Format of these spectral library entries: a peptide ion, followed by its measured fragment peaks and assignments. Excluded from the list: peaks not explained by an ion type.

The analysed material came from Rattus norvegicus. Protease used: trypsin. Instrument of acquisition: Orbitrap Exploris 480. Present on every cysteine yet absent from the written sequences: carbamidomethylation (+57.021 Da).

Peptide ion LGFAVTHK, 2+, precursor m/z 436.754
- 120.081=63.7 "F immonium"
- 129.102=100.0 "y1-H2O"
- 143.118=6.8 "a2"
- 147.113=49.9 "y1"
- 171.113=56.0 "b2"
- 284.173=7.4 "y2"
- 385.220=6.7 "y3"
- 484.288=6.0 "y4"
- 555.324=12.5 "y5"
- 702.394=5.2 "y6"
- 759.414=16.1 "y7"
Certainty: almost certain

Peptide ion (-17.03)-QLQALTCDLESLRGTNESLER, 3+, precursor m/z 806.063
- 133.043=5.8 "C(cam) immonium"
- 175.119=16.4 "y1"
- 197.128=11.7 "a2"
- 200.103=2.4 "int. QA"
- 215.139=2.4 "int. LT"
- 225.123=10.1 "b2"
- 242.150=5.0 "int. LQ"
- 325.187=6.7 "a3"
- 353.182=96.8 "b3"
- 377.111=3.3 "int. TCD"
- 396.224=2.5 "a4"
- 424.219=42.2 "b4"
- 504.277=5.6 "y4"
- 537.303=2.6 "b5"
- 638.348=3.5 "b6"
- 905.436=6.5 "y8"
- 987.982=7.6 "y17-H2O^2+"
- 1061.535=2.3 "y9"
- 1174.614=2.4 "y10"
- 1261.650=11.1 "y11"
- 1390.694=6.3 "y12"
- 1503.775=23.4 "y13"
- 1618.803=12.5 "y14"
- 1778.834=33.8 "y15"
- 1879.882=100.0 "y16"
- 1992.964=38.0 "y17"
- 2064.002=21.1 "y18"
Certainty: almost certain